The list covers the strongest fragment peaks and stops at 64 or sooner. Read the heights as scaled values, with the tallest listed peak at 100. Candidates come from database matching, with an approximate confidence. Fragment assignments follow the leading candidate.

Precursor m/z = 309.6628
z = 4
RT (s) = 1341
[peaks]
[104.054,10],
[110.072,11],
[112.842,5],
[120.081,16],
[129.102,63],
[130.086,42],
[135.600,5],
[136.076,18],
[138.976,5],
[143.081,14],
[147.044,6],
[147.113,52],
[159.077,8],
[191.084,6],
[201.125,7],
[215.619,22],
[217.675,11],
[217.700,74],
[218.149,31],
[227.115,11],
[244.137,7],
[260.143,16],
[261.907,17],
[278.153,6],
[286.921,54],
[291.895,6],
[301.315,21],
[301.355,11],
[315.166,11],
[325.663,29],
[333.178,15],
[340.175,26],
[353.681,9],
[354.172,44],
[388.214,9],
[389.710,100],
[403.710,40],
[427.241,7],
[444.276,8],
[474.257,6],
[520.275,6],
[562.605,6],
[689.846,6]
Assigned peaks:
ion	m/z
y1 +K	147.11
y2 +A	218.15
y3 +D	333.18
y4(2+) +P	215.62
b2 +SR	244.14
b5(2+) +FCR	325.66
b6(2+) +G	354.17
b7(2+) +V	403.71
y1-H2O	129.10
y1-NH3	130.09
y2-NH3	201.13
y3-H2O	315.17
b2-NH3	227.12
Imm-F	120.08
Top candidate: SRFCRGVPDAK
P(correct): 99%
Modified residues: none | Chemical formula: C52H86N18O15S | Monoisotopic mass: 1234.6241 Da | Explained intensity: 44% | Bond coverage: 7 of 10 | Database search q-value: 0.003 | Order taken from the database: S1-R2, F3-R5

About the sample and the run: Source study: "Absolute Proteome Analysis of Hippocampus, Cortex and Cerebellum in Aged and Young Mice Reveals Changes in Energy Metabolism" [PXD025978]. The material is from Mus musculus. Recorded for this sample: strain: C57BL/10J; extract: SDS lysate, MED FASP LysC and trypsin digest. Cleavage enzyme: trypsin. Recorded with HCD fragmentation (instrument: Q Exactive HF).